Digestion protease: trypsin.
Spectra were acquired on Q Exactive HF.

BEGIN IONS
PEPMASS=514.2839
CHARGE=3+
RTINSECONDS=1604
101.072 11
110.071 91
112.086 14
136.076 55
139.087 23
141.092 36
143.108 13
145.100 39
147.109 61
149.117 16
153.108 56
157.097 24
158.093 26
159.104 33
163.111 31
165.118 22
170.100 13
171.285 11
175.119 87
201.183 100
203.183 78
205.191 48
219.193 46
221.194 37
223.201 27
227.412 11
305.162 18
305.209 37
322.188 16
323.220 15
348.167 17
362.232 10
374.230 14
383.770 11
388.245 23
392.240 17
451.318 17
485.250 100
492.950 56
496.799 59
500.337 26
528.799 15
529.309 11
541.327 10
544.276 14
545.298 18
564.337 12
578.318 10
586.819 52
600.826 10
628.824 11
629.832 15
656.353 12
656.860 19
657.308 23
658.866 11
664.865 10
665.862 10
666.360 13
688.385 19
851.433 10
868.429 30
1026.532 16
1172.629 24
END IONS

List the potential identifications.
1. [iTRAQ8plex]-M[Oxidation]K[iTRAQ8plex]GDYFR: confident

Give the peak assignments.
imm R-NH3 = 112.086; imm Y = 136.076; y1-NH3 = 158.093; y1 = 175.119; y2-NH3 = 305.162; y2 = 322.188; y3 = 485.250; p-CH4SO^3+ = 492.950; b4^2+ = 528.799; y6^2+ = 545.298; y5 = 657.308